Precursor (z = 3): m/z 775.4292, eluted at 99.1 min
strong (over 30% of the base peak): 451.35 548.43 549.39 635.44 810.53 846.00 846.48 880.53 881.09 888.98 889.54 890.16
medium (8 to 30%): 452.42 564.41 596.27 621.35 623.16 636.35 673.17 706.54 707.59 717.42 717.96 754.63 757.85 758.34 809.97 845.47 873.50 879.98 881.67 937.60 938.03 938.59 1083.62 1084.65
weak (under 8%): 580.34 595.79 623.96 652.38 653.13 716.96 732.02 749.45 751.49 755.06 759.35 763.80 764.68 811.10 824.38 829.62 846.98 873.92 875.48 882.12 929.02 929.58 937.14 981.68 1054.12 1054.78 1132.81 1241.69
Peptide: [TMTpro]-LPYHDFILEDAASPK[TMTpro] 99%
PTMs: a TMTpro tag on the N-terminus and a TMTpro tag on K15
Theoretical neutral mass: 2323.2709 Da
Intensity explained: 36%
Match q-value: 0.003
Observed mass: 2323.266 Da
Stretches of unproven order: L1-I7, D10-A11
Peak labels:
- y1, 451.35
- y1 iso1, 452.42
- y2, 548.43
- y2 iso1, 549.39
- b7^2+, 596.27
- y3, 635.44
- y3 iso1, 636.35
- b8^2+, 652.38
- y4, 706.54
- b9^2+, 716.96
- b11^2+, 809.97
- b12^2+, 845.47
- y6-NH3, 875.48
- b13-H2O^2+, 879.98
- b13^2+, 888.98
- b14^2+, 937.60

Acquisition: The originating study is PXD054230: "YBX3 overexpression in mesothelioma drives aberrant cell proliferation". Taxon: Homo sapiens. Sample conditions: material: cultured cells; extract: OOPS interface (RNA-bound proteins); mixed conditions: mesothelioma patient-derived cell lines 7T, 8T, 13T and healthy primary control cells. Peptides were generated by digestion with trypsin. Instrument: Orbitrap Fusion Lumos, CID. Low-resolution MS/MS; allow 0.5 m/z on fragment masses.